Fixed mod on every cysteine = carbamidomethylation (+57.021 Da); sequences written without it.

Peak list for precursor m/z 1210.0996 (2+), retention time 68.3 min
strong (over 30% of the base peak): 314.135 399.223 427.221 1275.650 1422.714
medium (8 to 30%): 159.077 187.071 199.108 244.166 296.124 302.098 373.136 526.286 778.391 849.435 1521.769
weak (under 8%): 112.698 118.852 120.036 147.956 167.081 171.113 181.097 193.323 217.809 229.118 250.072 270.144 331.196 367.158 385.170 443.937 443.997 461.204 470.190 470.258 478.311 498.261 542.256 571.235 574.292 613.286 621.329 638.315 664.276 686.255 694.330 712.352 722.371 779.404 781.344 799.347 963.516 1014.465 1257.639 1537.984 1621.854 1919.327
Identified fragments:
y2: 244.166
y3: 331.196
y8: 778.391
y9: 849.435
y13: 1275.650
y13²⁺: 638.315
y14: 1422.714
y15: 1521.769
b2: 187.071
b3: 302.098
b4: 373.136
b5: 470.190
b6: 571.235
b7: 686.255
b8: 799.347
y13-H2O: 1257.639
b8-H2O: 781.344
a2: 159.077
internal APT: 270.144
internal PTD-H2O: 296.124
internal PTD: 314.135
internal DAPT: 385.170
internal PTDI: 427.221
internal FPTD: 461.204
internal PTDIV: 526.286
Proposed peptide: DADAPTDIVVFPTDIAGTTTSSPK [very strong, 99%]
Molecular formula: C105H167N25O40
Theoretical neutral mass: 2418.1802 Da
Intensity explained: 74%
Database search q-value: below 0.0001
Precursor neutral mass: 2418.185 Da
Residues the ladder does not order: D1-A2, P12-I15, G17-S21, P23-K24

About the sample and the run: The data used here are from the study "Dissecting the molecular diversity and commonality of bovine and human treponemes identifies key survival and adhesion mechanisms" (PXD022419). Sample details: material: cell pellet. Peptides were produced with trypsin as the protease. Acquisition instrument: Q Exactive.